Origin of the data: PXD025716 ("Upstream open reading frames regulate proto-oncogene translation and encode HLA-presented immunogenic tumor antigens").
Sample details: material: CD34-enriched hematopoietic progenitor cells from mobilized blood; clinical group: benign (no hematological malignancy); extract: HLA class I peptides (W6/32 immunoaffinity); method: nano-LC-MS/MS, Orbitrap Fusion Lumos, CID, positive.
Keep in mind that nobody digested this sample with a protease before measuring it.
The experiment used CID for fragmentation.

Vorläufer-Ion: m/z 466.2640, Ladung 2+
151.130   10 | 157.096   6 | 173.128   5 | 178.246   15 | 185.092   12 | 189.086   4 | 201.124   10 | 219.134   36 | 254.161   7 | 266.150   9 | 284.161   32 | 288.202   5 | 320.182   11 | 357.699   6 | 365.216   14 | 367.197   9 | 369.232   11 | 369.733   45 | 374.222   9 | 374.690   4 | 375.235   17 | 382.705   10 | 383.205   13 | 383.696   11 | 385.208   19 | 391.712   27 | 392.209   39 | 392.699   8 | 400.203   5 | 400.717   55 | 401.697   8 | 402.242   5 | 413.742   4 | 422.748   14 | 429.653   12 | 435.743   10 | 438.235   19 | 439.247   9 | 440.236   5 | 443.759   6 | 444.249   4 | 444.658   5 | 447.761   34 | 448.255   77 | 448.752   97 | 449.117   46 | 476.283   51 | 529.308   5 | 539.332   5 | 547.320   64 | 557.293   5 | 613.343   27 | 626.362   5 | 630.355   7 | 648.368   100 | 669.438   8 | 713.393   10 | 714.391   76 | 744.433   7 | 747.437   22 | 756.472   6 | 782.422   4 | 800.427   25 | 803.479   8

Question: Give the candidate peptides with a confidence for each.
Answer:
* SPVTATSRL, 99%

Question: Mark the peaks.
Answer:
* 157.096 = a2
* 173.128 = int(VT-CO)
* 185.092 = b2
* 189.086 = int(TS)
* 201.124 = int(VT)
* 266.150 = b3-H2O
* 284.161 = b3
* 288.202 = y2
* 365.216 = y7-H2O 2+
* 367.197 = b4-H2O
* 374.222 = y7 2+
* 375.235 = y3
* 385.208 = b4
* 391.712 = b8-H2O 2+
* 400.717 = b8 2+
* 413.742 = y8-H2O 2+
* 422.748 = y8 2+
* 438.235 = b5-H2O
* 476.283 = y4
* 529.308 = y5-H2O
* 547.320 = y5
* 557.293 = b6
* 630.355 = y6-H2O
* 648.368 = y6
* 747.437 = y7
* 782.422 = b8-H2O
* 800.427 = b8

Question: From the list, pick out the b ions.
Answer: b2, b3, b4, b6 and b8.